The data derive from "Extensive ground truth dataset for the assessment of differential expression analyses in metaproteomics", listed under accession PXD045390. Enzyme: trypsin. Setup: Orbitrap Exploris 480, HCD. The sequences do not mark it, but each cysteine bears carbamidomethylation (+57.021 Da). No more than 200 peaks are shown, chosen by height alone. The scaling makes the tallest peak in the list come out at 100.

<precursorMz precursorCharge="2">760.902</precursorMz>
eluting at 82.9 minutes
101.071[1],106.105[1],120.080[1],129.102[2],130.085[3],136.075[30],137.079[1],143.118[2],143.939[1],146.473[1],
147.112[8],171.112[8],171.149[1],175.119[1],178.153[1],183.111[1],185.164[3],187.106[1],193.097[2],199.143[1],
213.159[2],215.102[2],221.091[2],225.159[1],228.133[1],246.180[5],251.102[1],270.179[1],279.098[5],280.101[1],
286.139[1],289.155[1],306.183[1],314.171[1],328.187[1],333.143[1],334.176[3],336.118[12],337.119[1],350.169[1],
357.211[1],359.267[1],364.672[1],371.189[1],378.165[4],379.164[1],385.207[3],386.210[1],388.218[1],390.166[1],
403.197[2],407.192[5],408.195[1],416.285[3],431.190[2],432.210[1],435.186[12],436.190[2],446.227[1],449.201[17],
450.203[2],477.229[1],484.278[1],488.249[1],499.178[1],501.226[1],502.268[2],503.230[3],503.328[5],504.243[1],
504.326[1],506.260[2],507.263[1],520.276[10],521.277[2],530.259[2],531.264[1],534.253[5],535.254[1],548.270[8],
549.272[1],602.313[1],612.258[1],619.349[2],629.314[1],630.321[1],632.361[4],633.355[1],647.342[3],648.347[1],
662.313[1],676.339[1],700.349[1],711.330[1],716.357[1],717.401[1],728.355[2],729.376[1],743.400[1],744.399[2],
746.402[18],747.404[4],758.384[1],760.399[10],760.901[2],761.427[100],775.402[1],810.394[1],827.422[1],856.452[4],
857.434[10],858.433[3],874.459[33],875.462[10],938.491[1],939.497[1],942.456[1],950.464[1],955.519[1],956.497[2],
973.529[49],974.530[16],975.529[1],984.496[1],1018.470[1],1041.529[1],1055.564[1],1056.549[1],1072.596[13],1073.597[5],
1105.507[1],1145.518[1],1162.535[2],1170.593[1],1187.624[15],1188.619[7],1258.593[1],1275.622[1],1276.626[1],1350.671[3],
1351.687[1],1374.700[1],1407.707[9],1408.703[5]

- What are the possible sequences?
  IGYDVVQNESGLVK
Confidence in the match: 99%
Other candidates: none

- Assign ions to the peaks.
  101.071 immonium Q | 129.102 y1-H2O+ | 130.085 y1-NH3+ | 136.075 immonium Y | 137.079 immonium Y 13C | 143.118 a2+ | 147.112 y1+ | 171.112 b2+ | 171.149 internal VV-CO | 185.164 internal LV-CO | 187.106 internal DV-CO | 193.097 internal GY-CO | 199.143 internal VV | 213.159 internal LV | 215.102 internal DV | 221.091 internal GY | 228.133 internal VQ | 246.180 y2+ | 251.102 internal YD-CO | 270.179 internal GLV | 279.098 internal YD | 280.101 internal YD 13C | 306.183 a3+ | 314.171 internal DVV | 334.176 b3+ | 336.118 internal GYD | 337.119 internal GYD 13C | 357.211 internal SGLV | 359.267 y3+ | 378.165 internal YDV | 416.285 y4+ | 431.190 b4-H2O+ | 435.186 internal GYDV | 436.190 internal GYDV 13C | 449.201 b4+ | 450.203 b4+ 13C | 520.276 a5+ | 521.277 a5+ 13C | 530.259 b5-H2O+ | 531.264 b5-H2O+ 13C | 548.270 b5+ | 549.272 b5+ 13C | 632.361 y6+ | 647.342 b6+ | 648.347 b6+ 13C | 729.376 y7-NH3+ | 746.402 y7+ | 747.404 a7+ | 760.901 prec++ | 775.402 b7+ | 856.452 y8-H2O+ | 857.434 y8-NH3+ | 858.433 y8-NH3+ 13C | 874.459 y8+ | 875.462 y8+ 13C | 955.519 y9-H2O+ | 956.497 y9-NH3+ | 973.529 y9+ | 974.530 y9+ 13C | 975.529 y9+ 13C2 | 1018.470 b9+ | 1055.564 y10-NH3+ | 1072.596 y10+ | 1073.597 y10+ 13C | 1105.507 b10+ | 1145.518 b11-NH3+ | 1162.535 b11+ | 1170.593 y11-NH3+ | 1187.624 y11+ | 1188.619 y11+ 13C | 1258.593 b12-NH3+ | 1275.622 b12+ | 1276.626 b12+ 13C | 1350.671 y12+ | 1374.700 b13+ | 1407.707 y13+ | 1408.703 y13+ 13C